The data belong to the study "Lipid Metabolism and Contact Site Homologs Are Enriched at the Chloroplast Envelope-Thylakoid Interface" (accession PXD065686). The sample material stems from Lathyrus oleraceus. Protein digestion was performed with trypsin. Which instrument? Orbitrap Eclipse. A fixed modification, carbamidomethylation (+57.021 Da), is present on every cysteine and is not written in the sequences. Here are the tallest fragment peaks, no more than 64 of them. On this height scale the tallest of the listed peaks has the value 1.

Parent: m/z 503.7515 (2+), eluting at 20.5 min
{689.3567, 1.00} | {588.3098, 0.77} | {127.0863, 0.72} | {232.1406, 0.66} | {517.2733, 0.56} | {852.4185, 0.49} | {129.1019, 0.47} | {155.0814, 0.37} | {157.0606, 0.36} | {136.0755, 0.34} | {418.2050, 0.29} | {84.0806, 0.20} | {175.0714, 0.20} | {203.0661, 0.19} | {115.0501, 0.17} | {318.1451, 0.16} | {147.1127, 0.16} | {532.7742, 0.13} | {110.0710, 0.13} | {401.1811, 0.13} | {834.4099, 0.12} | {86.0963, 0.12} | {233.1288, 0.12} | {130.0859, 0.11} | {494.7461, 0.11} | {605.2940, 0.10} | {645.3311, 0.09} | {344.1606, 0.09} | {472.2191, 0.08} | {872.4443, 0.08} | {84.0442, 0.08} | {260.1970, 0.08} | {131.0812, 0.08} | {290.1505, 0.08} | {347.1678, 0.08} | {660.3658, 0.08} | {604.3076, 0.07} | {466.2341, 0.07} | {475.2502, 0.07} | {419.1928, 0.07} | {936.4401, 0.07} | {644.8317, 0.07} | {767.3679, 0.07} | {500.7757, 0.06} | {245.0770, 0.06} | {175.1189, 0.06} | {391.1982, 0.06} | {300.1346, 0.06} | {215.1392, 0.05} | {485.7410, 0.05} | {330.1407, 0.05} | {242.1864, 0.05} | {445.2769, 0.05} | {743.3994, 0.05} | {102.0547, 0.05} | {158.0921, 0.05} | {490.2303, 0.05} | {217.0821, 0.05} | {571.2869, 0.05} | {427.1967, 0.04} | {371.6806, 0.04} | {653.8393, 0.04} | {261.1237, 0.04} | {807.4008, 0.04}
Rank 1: GPYTAVADGR
Conf.: secure, 99%
Mods: none; Elemental formula: C43H67N13O15; Monoisotopic mass: 1005.4880 Da; Mass error: +0.5 ppm; Bond coverage: 8 of 9; From protein: Cohesin loading factor Ssl3 (KIW84_075504, A0A9D4VWW2); Position in protein: 82-91; Neutral mass: 1005.488 Da
Peak labels: {"689.36": "y7", "588.31": "y6", "127.09": "a2", "232.14": "y2", "517.27": "y5", "852.42": "y8", "155.08": "b2", "136.08": "imm. Y", "418.21": "y4", "318.15": "b3", "401.18": "b4-18", "834.41": "y8-18", "233.13": "int PY-28", "494.75": "p-18^2+", "472.22": "b5-18", "290.15": "a3", "347.17": "y3", "466.23": "y9-18^2+", "419.19": "b4", "175.12": "y1", "391.20": "a4", "300.13": "b3-18", "330.14": "y3-17", "158.09": "y1-17", "490.23": "b5", "571.29": "b6-18", "261.12": "int PY"}
Probably co-isolated: SDELKEM[+15.9949]SQNALK/3 at m/z 503.58, with y1 147.11, b2 203.07, y2 260.20, y4 445.28, y6 660.37, y7 807.40, y8 936.44